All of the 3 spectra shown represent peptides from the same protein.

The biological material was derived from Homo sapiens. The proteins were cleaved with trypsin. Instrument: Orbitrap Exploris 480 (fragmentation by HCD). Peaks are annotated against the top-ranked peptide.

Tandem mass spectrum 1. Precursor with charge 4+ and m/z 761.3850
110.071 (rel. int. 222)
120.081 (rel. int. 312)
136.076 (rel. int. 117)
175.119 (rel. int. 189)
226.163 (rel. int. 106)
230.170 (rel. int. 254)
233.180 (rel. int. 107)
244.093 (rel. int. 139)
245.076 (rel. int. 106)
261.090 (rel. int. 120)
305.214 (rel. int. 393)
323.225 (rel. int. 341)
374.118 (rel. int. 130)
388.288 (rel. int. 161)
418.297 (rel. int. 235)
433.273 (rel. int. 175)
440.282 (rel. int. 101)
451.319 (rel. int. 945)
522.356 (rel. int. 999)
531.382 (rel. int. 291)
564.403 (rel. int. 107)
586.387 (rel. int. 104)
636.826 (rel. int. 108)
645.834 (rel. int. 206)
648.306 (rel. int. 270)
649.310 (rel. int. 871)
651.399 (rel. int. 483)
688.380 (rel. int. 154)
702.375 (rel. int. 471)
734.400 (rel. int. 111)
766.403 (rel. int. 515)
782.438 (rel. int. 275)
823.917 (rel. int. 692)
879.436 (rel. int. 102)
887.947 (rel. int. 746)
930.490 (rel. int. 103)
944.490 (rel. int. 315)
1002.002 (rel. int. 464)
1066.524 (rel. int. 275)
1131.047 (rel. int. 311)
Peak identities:
522.356	y2
451.319	y1
887.947	b12++
823.917	b11++
766.403	b10++
651.399	y3
702.375	b9++
1002.002	b14++
305.214	cleaved tag
944.490	b13++
1131.047	b16++
782.438	y4
1066.524	b15++
645.834	b8++
433.273	b1
244.093	internal QD
374.118	internal DEE
261.090	internal EM
636.826	b8-H2O++
245.076	internal DE
226.163	y1++
879.436	b12-NH3++
Peptide call: [TMTpro]-QLEEERNSLQDQLDEEMEAK[TMTpro] - 99%

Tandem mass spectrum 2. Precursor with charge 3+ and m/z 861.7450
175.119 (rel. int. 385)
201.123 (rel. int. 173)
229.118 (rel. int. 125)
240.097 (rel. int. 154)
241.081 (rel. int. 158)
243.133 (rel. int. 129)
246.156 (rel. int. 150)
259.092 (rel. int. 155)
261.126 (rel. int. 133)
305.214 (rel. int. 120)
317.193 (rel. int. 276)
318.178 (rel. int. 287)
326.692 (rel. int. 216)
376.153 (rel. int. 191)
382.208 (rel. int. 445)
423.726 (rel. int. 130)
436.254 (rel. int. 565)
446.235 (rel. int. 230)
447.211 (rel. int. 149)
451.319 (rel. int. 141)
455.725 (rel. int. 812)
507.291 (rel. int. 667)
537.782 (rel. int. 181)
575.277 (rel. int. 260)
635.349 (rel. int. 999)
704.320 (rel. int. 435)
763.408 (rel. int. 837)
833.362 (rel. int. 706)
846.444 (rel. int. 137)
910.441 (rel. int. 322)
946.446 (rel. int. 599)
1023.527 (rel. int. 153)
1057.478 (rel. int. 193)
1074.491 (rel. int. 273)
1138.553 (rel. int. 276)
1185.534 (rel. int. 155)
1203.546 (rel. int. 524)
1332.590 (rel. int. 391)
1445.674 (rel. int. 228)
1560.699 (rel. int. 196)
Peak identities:
635.349	b3
763.408	b4
833.362	y7
507.291	b2
946.446	y8
436.254	b1
1203.546	y10
704.320	y6
1332.590	y11
175.119	y1
910.441	b5
1138.553	b7
317.193	y3
575.277	y5
446.235	y4
1445.674	y12
1560.699	y13
1057.478	y9-NH3
376.153	internal M[Oxidation]LD
201.123	internal LD-CO
241.081	internal EE-H2O
1185.534	y10-H2O
259.092	internal EE
1023.527	b6
246.156	y2
846.444	b5-CH4SO
261.126	internal M[Oxidation]L
243.133	internal LE
229.118	internal LD
305.214	cleaved tag
Peptide call: [TMTpro]-MAQQM[Oxidation]LDLEEQLEEEEAAR - 99%

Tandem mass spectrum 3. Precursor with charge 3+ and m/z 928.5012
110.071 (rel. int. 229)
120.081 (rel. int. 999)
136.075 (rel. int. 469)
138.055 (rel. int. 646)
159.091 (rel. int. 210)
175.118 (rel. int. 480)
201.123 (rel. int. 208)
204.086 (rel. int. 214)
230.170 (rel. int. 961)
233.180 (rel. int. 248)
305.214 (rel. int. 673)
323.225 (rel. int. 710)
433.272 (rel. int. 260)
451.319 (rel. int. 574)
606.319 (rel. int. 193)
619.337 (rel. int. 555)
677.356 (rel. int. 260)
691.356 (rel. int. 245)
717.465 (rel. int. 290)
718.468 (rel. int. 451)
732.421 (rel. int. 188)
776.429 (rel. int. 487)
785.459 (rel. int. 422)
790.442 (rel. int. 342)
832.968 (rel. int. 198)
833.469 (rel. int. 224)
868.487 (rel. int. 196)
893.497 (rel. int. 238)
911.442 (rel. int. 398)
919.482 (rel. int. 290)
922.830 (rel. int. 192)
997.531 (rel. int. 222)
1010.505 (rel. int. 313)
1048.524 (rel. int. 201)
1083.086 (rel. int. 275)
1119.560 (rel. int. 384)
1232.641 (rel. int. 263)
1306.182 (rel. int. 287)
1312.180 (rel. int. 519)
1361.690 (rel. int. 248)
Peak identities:
305.214	cleaved tag
619.337	b3
776.429	b8++
175.118	y1
1119.560	y11
790.442	y8
919.482	y9
1083.086	y17++
1232.641	y12
677.356	y7
433.272	b1
1361.690	y13
833.469	b9++ isotope
997.531	b12++
1048.524	y10
832.968	b9++
868.487	b10++
606.319	y6
922.830	precursor-NH3+++
732.421	b4
Peptide call: [TMTpro]-QADLEK[TMTpro]EELAEELASSLSGR - 99%

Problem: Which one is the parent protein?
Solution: Myosin-11 (MYH11, P35749).